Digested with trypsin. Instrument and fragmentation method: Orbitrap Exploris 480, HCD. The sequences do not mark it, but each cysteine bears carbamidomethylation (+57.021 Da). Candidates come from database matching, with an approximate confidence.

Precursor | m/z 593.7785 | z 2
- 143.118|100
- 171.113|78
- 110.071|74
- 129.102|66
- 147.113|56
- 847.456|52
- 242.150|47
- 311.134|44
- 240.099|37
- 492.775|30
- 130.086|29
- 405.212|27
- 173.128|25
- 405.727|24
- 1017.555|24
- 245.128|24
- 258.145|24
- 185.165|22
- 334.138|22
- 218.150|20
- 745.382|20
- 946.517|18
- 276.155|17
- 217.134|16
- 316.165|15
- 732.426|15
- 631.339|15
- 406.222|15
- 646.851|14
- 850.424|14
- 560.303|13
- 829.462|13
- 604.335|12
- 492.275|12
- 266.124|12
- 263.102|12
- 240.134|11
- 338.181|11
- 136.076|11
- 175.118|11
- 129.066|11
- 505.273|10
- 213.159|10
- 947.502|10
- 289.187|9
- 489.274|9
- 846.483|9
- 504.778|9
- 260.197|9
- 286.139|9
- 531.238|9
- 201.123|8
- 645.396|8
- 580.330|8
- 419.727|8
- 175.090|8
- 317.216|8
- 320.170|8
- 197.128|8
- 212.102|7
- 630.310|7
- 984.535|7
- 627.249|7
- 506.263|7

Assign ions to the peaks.
147.113,y1
218.150,y2
289.187,y3
560.303,y6
631.339,y7
745.382,y8
240.099,b2
311.134,b3
627.249,b6
129.102,y1-H2O
130.086,y1-NH3
201.123,y2-NH3
212.102,a2

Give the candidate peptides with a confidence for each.
(pyro)-QQAMNAAAEAAK, near certain

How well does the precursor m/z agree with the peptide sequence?
The m/z calculates to 593.7797, so the error is -2.0 ppm.

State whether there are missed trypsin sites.
No site was missed.

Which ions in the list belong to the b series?
b2, b3 and b6.

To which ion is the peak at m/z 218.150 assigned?
The peak at m/z 218.150 is assigned to y2, which represents the last 2 residues (AK), charge 1+.